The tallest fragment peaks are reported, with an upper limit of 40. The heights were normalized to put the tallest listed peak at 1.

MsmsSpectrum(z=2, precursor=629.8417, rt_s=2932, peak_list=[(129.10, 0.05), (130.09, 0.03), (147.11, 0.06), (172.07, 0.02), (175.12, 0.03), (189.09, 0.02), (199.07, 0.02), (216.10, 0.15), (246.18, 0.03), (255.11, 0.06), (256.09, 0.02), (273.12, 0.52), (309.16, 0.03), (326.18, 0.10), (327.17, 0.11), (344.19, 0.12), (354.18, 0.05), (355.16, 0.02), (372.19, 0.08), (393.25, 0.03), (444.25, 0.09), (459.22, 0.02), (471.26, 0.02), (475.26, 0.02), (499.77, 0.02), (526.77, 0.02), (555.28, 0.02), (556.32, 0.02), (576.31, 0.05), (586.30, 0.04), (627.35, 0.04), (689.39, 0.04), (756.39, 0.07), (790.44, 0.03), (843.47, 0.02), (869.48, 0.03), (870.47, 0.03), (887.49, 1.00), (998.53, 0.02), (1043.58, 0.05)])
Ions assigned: NG internal = 172.07, y1 = 175.12, TS internal = 189.09, b2-NH3 = 199.07, b2 = 216.10, b3-H2O = 255.11, b3-NH3 = 256.09, b3 = 273.12, a4 = 344.19, b4-H2O = 354.18, b4-NH3 = 355.16, b4 = 372.19, y8(2+) = 444.25, y4 = 475.26, y5 = 576.31, y6 = 689.39, y7 = 790.44, y8-H2O = 869.48, y8-NH3 = 870.47, y8 = 887.49, y10 = 1043.58
Proposed peptide: TNGVPTLTSVNR
Reliability: almost certain, 99%
Other possibilities: none in contention
Backbone bonds with an ion: 8 of 11; Protein: Perilipin (A0A0F7SR49); Precursor neutral mass: 1257.669 Da

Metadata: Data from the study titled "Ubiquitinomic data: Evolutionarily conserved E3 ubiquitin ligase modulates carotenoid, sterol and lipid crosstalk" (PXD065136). This one is from Phaffia rhodozyma. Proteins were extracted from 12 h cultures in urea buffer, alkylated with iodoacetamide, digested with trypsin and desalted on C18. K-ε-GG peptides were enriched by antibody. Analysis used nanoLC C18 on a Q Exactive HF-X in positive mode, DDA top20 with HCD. Recorded for this sample: strain: CBS 6938; material: cells; time: 12 h culture; extract: K-ε-GG ubiquitin remnant peptide enrichment. enzyme=trypsin. Acquired on Q Exactive HF-X with HCD.